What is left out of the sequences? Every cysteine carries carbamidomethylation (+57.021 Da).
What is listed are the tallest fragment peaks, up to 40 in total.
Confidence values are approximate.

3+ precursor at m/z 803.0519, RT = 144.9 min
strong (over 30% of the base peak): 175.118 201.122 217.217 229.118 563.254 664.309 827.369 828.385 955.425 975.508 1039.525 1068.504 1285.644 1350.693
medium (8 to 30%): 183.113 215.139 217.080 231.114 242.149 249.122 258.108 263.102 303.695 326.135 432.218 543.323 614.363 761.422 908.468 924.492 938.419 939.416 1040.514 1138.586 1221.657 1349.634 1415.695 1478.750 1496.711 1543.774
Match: GTFTESEIQEFVDDFVM(+15.99)KLR (0.90)
Molecular formula: C107H163N25O36S
Calculated monoisotopic mass: 2406.1413 Da
Cleavages seen: 5 of 19
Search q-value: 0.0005
Precursor neutral mass: 2406.134 Da
Order not fixed by the main ion series: G1-E10, D14-L19
Annotated peaks:
175.118	y1
924.492	y7
1039.525	y8
1138.586	y9
1221.657	y10-CH4SO
1285.644	y10
1350.693	y11-CH4SO
1478.750	y12-CH4SO
Likely interfering peptide: EVDFFSIGTNDLIQYTMAADR (3+, m/z 802.71): b2 229.118, y4 432.218, y5 563.254, y6 664.309, y7 827.369, y8 955.425, y9 1068.504

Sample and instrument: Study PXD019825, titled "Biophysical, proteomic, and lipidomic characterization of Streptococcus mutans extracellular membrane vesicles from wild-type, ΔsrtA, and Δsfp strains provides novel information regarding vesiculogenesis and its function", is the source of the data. The sample material stems from Streptococcus mutans serotype C. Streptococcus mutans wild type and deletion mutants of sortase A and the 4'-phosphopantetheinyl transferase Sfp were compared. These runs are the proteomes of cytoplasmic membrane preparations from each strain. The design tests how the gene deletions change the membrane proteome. Experimental condition: material: cytoplasmic membrane; medium: Terleckyj defined medium; genotype: srtA deletion. enzyme=trypsin. What were the spectra measured on? Q Exactive HF.